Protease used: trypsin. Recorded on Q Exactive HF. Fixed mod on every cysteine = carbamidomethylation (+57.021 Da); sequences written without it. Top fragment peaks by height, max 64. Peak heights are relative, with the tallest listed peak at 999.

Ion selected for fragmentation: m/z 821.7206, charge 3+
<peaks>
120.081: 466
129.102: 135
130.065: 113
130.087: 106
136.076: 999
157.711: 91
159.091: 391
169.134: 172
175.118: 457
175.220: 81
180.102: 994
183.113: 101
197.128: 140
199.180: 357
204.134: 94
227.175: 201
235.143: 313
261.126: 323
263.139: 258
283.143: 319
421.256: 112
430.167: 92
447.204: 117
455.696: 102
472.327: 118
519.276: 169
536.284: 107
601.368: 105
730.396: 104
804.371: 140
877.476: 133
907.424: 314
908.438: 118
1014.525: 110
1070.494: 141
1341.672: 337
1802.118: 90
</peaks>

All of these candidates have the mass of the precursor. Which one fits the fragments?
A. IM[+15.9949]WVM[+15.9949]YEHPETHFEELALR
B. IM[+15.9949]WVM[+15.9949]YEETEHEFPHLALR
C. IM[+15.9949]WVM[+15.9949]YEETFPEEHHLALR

It's A: IM[+15.9949]WVM[+15.9949]YEHPETHFEELALR.

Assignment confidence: 0.99
What each peak is: 175.118 (y1); 472.327 (y4); 601.368 (y5); 730.396 (y6); 877.476 (y7); 1014.525 (y8); 1341.672 (y11); 261.126 (b2); 447.204 (b3); 197.128 (b2-CH4SO); 120.081 (immonium F); 136.076 (immonium Y); 159.091 (immonium W)